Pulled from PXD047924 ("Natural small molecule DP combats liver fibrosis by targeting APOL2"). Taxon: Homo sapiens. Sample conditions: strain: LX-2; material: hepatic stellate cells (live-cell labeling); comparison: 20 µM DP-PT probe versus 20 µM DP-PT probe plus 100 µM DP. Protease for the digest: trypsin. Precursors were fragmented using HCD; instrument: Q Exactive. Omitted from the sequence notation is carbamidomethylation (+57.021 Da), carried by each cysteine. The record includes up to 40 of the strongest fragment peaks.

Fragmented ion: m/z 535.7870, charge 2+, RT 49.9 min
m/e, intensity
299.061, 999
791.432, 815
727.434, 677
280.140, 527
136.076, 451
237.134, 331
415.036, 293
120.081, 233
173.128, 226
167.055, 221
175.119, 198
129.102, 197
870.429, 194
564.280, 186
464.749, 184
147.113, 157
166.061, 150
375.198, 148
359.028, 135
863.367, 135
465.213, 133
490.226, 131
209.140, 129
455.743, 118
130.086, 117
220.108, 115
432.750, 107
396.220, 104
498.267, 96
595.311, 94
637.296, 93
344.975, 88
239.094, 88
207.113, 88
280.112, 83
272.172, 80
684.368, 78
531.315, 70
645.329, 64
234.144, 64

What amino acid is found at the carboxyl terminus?
Lysine, K.

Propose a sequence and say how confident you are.
1. [+43.0058]-VHPVSTM[+15.9949]IK (prob. 85%)

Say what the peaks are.
791.43 is y7+, 727.43 is y7-CH4SO+, 280.14 is b2+, 129.10 is y1-H2O+, 464.75 is y8++, 147.11 is y1+, 455.74 is y8-H2O++, 130.09 is y1-NH3+, 432.75 is y8-CH4SO++, 396.22 is y7++, 595.31 is y5+, 531.32 is y5-CH4SO+, 645.33 is int PVSTM[+15.9949]I

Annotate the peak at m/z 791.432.
m/z 791.432 is identified as y7+, representing the last 7 residues (PVSTMIK), charge 1+.